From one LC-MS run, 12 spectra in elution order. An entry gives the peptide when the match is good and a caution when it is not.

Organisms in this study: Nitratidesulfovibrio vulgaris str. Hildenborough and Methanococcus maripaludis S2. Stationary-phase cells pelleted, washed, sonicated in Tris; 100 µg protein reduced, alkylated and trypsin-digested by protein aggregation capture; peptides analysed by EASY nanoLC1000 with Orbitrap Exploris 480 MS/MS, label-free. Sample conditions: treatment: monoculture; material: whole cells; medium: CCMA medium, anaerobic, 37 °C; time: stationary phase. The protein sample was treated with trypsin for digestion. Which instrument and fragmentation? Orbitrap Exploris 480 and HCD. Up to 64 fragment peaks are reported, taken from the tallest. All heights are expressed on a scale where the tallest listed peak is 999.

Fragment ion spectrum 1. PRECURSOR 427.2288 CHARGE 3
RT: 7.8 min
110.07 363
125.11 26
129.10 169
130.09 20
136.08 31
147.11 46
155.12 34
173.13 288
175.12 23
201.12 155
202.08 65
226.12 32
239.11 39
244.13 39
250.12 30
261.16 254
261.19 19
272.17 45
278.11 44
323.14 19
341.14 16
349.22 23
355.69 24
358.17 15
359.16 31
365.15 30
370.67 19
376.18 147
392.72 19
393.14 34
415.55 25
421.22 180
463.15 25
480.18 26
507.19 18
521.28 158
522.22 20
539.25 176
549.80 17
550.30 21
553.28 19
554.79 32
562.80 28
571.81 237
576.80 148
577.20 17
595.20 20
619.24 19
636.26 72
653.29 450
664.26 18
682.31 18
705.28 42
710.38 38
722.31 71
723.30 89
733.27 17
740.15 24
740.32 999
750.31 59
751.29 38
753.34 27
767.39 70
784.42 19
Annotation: 110.07 imm. H; 175.12 y1; 239.11 b2; 272.17 y2; 355.69 y5-17^2; 392.72 y6^2; 421.22 precursor-18^3; 521.28 y9^2; 553.28 b6; 562.80 y10-18^2; 571.81 y10^2; 710.38 y5-17; 767.39 y6-17; 784.42 y6
Candidates:
* HTGSIGPW(+15.99)RPR (60%)
* HTGSIGP(+15.99)WRPR (10%)
The site of the modification is ambiguous.

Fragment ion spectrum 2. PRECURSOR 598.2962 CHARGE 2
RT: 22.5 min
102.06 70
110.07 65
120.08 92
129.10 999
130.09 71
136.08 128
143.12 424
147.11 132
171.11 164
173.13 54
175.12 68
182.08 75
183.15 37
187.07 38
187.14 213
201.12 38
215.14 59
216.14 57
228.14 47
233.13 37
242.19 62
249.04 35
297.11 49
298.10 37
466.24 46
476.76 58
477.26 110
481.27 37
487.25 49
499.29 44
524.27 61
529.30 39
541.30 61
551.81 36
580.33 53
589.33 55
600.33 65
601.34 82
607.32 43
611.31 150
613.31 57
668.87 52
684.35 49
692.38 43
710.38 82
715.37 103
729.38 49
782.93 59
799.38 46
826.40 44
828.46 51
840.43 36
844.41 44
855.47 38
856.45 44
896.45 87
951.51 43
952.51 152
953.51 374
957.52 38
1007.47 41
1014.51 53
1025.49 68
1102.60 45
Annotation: 102.06 imm. E; 136.08 imm. Y; 143.12 a2; 171.11 b2; 182.08 y1; 297.11 y2; 524.27 y4; 611.31 y5; 710.38 y6; 896.45 y8; 1007.47 y9-18; 1014.51 b10; 1025.49 y9
Candidates:
* GIEGEVSKVDY (99%)

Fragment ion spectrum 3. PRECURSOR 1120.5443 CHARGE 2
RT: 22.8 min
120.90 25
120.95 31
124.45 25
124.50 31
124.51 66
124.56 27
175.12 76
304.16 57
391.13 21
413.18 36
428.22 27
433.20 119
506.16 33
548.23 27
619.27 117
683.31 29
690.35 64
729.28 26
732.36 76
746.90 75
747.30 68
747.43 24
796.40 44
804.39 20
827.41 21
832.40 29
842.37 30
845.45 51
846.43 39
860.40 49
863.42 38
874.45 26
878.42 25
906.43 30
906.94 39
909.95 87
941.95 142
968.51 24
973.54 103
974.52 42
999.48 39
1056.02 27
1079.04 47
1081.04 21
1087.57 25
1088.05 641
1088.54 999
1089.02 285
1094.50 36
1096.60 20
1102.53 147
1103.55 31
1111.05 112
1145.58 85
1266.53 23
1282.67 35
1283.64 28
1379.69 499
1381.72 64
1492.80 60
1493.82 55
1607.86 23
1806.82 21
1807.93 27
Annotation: 175.12 y1; 304.16 y2; 391.13 internal DAGM(+15.99); 428.22 b5; 433.20 y3; 548.23 y4; 619.27 y5; 683.31 b8-64; 690.35 y12^2; 729.28 b8-18; 732.36 y6; 746.90 y13^2; 747.30 b8; 827.41 y7-18; 832.40 a9; 842.37 b9-18; 845.45 y7; 846.43 b17^2; 860.40 b9; 906.43 y16^2; 906.94 y16^2 iso1; 909.95 y17-64^2; 941.95 y17^2; 973.54 y8; 999.48 y18^2; 1056.02 y19^2; 1088.05 precursor-64^2; 1088.54 y9; 1094.50 b11; 1111.05 precursor-18^2; 1145.58 y10; 1266.53 b13; 1282.67 y11; 1379.69 y12; 1492.80 y13
Candidates:
* GALDAGM(+15.99)DIPHGDKIIADEER with an M+1 precursor (99%)

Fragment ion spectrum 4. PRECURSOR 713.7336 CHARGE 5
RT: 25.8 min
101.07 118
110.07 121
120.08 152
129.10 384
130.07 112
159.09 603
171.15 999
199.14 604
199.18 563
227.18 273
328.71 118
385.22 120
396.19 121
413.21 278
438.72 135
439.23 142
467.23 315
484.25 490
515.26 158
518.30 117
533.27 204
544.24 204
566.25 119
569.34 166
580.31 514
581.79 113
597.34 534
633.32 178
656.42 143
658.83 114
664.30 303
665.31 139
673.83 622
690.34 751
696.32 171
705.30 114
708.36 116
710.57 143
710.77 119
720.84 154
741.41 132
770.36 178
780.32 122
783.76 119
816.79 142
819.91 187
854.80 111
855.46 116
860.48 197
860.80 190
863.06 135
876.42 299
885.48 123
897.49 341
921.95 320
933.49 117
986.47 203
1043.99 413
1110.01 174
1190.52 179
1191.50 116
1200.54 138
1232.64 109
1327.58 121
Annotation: 110.07 imm. H; 120.08 imm. F; 171.15 a2; 199.14 b2; 664.30 y13^2; 665.31 b14-17^2; 673.83 b14^2; 696.32 y20^3; 720.84 y14^2; 770.36 y15^2; 819.91 y16^2; 863.06 y25^3; 921.95 y18^2; 986.47 y19^2; 1043.99 y20^2; 1110.01 b22-18^2; 1190.52 y12; 1327.58 y13
Candidates:
* VVVNGNADHAPGNTMDEGFVVIHGSSGDVTGHSMR with an M+1 precursor (30%)
* VVVN(+0.98)GNADHAPGNTMDEGFVVIHGSSGDVTGHSMR (25%)
* VVVNGNADHAPGN(+0.98)TMDEGFVVIHGSSGDVTGHSMR (20%)
* VVVNGN(+0.98)ADHAPGNTMDEGFVVIHGSSGDVTGHSMR (5%)

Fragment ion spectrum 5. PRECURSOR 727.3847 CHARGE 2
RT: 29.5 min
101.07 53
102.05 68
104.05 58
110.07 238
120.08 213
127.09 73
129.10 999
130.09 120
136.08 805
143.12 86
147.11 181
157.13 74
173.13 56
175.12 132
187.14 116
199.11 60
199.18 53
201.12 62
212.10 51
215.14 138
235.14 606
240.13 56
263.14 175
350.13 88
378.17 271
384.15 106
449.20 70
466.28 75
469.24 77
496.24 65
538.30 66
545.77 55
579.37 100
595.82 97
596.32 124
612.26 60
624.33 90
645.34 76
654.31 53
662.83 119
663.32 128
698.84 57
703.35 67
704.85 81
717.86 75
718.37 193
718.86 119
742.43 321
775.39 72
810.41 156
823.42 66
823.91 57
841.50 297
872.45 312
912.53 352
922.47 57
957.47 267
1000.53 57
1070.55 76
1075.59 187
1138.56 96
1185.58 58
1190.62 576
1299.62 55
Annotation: 136.08 imm. Y; 175.12 y1; 235.14 a2; 263.14 b2; 350.13 internal DYA; 378.17 b3; 449.20 internal VDYA; 466.28 y3; 538.30 y8^2; 579.37 y4; 595.82 y9^2; 596.32 y9^2 iso1; 612.26 b5; 645.34 y10^2; 717.86 precursor-18^2; 718.37 precursor-17^2; 742.43 y5; 841.50 y6; 912.53 y7; 1075.59 y8; 1190.62 y9
Candidates:
* YVDYAVYLKYR with an M+1 precursor (99%)

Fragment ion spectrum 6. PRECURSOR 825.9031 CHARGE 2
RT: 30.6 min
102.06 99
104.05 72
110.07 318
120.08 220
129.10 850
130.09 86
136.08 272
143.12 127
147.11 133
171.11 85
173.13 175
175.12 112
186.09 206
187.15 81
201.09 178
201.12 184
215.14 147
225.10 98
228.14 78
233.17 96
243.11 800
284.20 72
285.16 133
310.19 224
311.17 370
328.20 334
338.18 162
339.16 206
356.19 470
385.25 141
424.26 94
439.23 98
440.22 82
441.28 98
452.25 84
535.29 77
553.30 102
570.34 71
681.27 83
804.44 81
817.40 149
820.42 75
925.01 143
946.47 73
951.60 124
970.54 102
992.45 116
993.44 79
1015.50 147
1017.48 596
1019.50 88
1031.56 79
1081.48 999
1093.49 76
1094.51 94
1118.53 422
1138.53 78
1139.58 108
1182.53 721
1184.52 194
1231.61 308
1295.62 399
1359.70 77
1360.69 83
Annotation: 102.06 imm. E; 104.05 imm. M; 120.08 imm. F; 186.09 b2; 201.09 y2-18; 225.10 b3-18; 243.11 b3; 284.20 internal GLI; 285.16 internal NGL; 328.20 a4; 338.18 b4-18; 339.16 b4-17; 356.19 b4; 452.25 b5-17; 553.30 b6-17; 681.27 y6; 817.40 precursor-17^2; 970.54 b9; 1017.48 y9-64; 1081.48 y9; 1118.53 y10-64; 1182.53 y10; 1231.61 y11-64; 1295.62 y11
Candidates:
* ANGLITPFRPM(+15.99)SMEA (65%)
* ANGLITPFRPMSM(+15.99)EA (20%)
The site of the modification is ambiguous.

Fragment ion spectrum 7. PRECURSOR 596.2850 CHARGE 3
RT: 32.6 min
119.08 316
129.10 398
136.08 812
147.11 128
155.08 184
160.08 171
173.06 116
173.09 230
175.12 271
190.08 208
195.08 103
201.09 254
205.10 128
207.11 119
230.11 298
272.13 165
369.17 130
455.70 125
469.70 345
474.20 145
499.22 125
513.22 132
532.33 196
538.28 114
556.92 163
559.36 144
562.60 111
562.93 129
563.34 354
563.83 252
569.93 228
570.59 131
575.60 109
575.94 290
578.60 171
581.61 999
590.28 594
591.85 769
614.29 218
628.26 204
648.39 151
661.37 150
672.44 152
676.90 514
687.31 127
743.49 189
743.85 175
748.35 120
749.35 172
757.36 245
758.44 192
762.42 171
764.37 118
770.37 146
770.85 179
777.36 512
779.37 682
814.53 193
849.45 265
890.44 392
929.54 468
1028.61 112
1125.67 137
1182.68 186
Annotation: 175.12 y1; 230.11 b2; 532.33 y4; 562.60 y15^3; 562.93 y15^3 iso1; 590.28 precursor-18^3; 661.37 y5; 687.31 y12^2; 743.85 y13^2; 762.42 y6; 770.37 y14-18^2; 770.85 y14-17^2; 779.37 y14^2; 849.45 y7
Candidates:
* TQAIQSAAESTEMLLR and a calcium ion in place of two protons (+37.947 Da), position not fixed by the fragments (90%)

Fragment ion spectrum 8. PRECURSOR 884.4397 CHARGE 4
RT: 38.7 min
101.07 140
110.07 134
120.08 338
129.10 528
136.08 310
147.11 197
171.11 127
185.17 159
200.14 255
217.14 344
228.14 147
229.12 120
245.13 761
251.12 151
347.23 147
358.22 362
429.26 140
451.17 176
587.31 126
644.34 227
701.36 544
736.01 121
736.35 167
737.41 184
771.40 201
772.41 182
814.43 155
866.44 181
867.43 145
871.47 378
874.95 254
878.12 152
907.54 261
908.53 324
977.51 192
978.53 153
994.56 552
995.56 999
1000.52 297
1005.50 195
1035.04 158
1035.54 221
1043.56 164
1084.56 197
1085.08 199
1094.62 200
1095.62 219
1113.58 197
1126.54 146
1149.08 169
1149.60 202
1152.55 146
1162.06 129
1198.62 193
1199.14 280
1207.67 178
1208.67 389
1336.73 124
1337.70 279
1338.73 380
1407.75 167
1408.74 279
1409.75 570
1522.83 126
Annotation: 120.08 imm. F; 129.10 y1-18; 136.08 imm. Y; 147.11 y1; 251.12 a2; 977.51 y18^2; 1035.04 y19^2; 1035.54 y19^2 iso1; 1084.56 y20^2; 1149.08 y21^2; 1198.62 y22^2
Candidates:
* FMEIPN(+0.98)EYIVEVDGDSFNVKVEPVYSSGIKK with an M+1 precursor (45%)
* FMEIPNEYIVEVDGDSFNVKVEPVYSSGIKK with an M+2 precursor (10%)
Deamidation and a 13C precursor both add about 1 Da.

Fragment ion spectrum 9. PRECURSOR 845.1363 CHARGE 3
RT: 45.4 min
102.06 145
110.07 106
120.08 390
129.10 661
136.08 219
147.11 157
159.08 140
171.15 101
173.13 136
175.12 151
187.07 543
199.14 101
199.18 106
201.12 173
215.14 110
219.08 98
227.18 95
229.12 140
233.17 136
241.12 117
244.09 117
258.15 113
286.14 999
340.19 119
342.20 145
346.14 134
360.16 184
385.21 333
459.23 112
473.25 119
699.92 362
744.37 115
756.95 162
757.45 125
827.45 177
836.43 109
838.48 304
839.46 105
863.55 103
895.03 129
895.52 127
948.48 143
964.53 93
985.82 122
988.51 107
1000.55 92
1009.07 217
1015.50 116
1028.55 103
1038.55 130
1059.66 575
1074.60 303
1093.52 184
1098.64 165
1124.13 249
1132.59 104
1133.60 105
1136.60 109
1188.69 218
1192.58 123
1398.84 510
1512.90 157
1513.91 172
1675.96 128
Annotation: 102.06 imm. E; 120.08 imm. F; 129.10 y1-18; 136.08 imm. Y; 147.11 y1; 159.08 a2; 171.15 internal VV-28; 187.07 b2; 199.14 internal VV; 199.18 internal LI-28; 201.12 internal DL-28; 227.18 internal LI; 229.12 internal DL; 258.15 a3; 286.14 b3; 340.19 internal PLE; 342.20 internal DLI; 346.14 internal VMD; 360.16 internal MDL; 385.21 b4; 459.23 internal VMDL; 473.25 internal MDLI; 699.92 y12^2; 744.37 b7; 756.95 y13^2; 838.48 y14^2; 863.55 y7; 895.03 y15^2; 1000.55 y17-17^2; 1009.07 y17^2; 1059.66 y9; 1074.60 y18^2; 1124.13 y19^2; 1188.69 y10; 1398.84 y12; 1512.90 y13; 1513.91 y13 iso1; 1675.96 y14
Candidates:
* DAVVMDLIYNPLEPVFLKEAKK with an M+1 precursor (99%)

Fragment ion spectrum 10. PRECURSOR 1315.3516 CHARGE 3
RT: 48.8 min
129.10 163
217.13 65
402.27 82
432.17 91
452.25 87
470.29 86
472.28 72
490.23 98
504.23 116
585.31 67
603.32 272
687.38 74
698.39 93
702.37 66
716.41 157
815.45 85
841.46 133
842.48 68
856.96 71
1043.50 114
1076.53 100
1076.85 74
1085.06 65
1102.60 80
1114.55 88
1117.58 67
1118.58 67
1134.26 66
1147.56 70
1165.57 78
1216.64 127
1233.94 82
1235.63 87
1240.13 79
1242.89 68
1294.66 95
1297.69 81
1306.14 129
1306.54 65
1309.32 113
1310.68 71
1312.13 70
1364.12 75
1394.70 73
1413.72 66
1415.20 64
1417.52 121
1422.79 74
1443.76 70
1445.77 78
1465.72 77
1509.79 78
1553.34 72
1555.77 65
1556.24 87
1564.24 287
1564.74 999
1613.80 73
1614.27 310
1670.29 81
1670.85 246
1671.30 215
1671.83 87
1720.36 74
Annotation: 129.10 y1-18; 217.13 a2; 402.27 y4; 585.31 b6-18; 603.32 b6; 698.39 b7-18; 716.41 b7; 815.45 b8; 1309.32 precursor-17^3; 1415.20 y25^2; 1465.72 y26^2; 1555.77 y28-18^2; 1556.24 y28-17^2; 1564.74 y28^2; 1614.27 y29^2; 1670.85 y30^2; 1720.36 y31^2
Candidates:
* IMTSAVIVPTTLMHM(+15.99)HSIMVETSGTN(+0.98)RDEIIDALAK with an M+1 precursor (60%)

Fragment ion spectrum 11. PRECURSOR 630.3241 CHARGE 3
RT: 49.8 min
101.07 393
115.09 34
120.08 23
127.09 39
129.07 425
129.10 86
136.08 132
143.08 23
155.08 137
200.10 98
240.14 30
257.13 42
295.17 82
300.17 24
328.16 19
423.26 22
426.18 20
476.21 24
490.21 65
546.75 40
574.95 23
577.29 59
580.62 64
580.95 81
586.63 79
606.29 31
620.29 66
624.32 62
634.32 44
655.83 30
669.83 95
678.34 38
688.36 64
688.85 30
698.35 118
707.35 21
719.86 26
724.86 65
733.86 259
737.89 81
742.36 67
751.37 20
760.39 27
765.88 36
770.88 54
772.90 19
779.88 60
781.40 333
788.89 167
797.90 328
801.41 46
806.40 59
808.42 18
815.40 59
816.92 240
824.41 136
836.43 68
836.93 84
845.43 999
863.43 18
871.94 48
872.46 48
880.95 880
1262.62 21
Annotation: 101.07 a2; 115.09 internal AA-28; 120.08 imm. F; 129.07 b2; 136.08 imm. Y; 143.08 internal AA; 200.10 b3; 257.13 b4; 295.17 y2; 300.17 a5; 328.16 b5; 423.26 y3; 624.32 precursor-18^3; 688.36 y11^2; 737.89 y12^2; 781.40 y13^2; 797.90 b16^2; 816.92 y14^2; 836.43 y15-18^2; 836.93 y15-17^2; 845.43 y15^2; 871.94 y16-18^2; 880.95 y16^2; 1262.62 y10
Candidates:
* GAAGASVLNAELFVQKYL and a calcium ion in place of two protons (+37.947 Da), position not fixed by the fragments (90%)

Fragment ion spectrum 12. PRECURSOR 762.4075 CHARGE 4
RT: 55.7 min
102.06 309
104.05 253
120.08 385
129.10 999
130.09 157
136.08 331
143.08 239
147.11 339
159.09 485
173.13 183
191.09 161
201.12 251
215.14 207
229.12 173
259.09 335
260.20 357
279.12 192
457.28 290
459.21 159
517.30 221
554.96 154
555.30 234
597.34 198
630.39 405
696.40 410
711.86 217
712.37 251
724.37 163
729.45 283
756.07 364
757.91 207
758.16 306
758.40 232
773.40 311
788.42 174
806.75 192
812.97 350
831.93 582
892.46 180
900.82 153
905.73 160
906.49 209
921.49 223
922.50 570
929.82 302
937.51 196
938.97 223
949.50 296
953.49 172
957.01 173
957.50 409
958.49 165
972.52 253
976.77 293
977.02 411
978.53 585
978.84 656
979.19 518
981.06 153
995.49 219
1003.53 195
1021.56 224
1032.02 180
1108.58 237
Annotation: 102.06 imm. E; 129.10 y1-18; 130.09 y1-17; 147.11 y1; 173.13 a2; 201.12 b2; 260.20 y2; 459.21 b4; 517.30 y5; 554.96 y15^3; 555.30 y15^3 iso1; 630.39 y6; 729.45 y7; 757.91 precursor-18^4; 758.16 precursor-17^4; 758.40 precursor-17^4 iso1; 773.40 b20^3; 831.93 y15^2; 906.49 y24^3; 929.82 b25^3; 938.97 b16^2; 949.50 y25^3; 978.53 y26^3; 995.49 b17^2; 1003.53 y18^2
Candidates:
* LSEELVKELTELPVEELAEKVIAGEIK with a calcium ion in place of two protons (+37.947 Da) (unlocalised) (90%)